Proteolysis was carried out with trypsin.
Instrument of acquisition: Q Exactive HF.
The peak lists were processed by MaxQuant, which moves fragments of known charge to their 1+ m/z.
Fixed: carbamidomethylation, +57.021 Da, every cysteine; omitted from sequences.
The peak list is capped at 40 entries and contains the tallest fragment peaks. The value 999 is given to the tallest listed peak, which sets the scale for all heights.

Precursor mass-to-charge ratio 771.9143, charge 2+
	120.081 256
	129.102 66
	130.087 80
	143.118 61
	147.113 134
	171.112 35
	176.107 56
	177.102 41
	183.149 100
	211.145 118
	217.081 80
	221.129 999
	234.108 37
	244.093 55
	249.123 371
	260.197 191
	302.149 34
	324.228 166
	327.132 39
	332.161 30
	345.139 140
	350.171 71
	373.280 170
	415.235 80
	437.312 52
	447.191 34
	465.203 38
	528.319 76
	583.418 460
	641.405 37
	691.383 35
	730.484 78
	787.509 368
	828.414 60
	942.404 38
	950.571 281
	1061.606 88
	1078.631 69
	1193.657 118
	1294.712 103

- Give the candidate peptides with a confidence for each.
  TFTDQYGFPIIIK
Estimated confidence: very strong, 99%
Other possibilities: none in contention

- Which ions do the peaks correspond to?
  a2 = 221.129 | y5 = 583.418 | b2 = 249.123 | y7 = 787.509 | y8 = 950.571 | immonium F = 120.081 | y2 = 260.197 | y3 = 373.280 | int(PII) = 324.228 | int(TDQ) = 345.139 | y1 = 147.113 | int(PI) = 211.145 | y10 = 1193.657 | y11 = 1294.712 | int(PI-CO) = 183.149 | y9-NH3 = 1061.606 | y1-NH3 = 130.087 | int(TD) = 217.081 | int(GFPI) = 415.235 | y6 = 730.484 | b3 = 350.171 | y9 = 1078.631 | y1-H2O = 129.102 | int(DQ) = 244.093 | int(PIII) = 437.312 | int(TDQ-H2O) = 327.132 | b4 = 465.203 | b8-H2O = 942.404 | int(GFP) = 302.149 | b4-H2O = 447.191 | b3-H2O = 332.161

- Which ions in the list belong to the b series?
  b2, b3 and b4.